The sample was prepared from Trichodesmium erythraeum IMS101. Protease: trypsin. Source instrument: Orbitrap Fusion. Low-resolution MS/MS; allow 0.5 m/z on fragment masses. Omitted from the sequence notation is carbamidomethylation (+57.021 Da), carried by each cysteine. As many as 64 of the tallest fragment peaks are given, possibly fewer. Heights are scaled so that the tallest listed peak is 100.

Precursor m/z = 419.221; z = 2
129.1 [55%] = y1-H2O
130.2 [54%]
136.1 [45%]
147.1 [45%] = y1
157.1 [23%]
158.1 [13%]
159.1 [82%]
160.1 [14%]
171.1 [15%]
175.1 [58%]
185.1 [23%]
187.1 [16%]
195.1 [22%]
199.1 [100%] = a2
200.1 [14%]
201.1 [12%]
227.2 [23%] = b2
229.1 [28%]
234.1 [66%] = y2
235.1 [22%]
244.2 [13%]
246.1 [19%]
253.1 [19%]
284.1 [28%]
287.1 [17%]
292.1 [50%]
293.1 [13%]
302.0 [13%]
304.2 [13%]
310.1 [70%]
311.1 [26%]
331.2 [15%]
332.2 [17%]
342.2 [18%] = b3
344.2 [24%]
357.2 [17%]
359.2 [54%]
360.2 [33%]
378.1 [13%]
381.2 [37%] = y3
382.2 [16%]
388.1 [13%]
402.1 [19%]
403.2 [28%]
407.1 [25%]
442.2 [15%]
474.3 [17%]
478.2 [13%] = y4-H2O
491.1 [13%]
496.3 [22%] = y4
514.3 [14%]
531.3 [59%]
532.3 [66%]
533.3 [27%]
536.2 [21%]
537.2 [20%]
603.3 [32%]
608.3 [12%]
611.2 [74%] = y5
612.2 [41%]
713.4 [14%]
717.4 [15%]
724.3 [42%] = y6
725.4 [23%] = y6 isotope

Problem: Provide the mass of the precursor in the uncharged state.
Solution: 836.427 Da; that is (m/z − 1.00728) times 2.

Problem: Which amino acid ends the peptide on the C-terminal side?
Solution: K = lysine.

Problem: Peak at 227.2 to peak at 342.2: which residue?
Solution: Gap 115.0: aspartate (D), residue mass 115.0.

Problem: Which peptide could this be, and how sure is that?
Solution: LLDDFSK
Reliability: 99%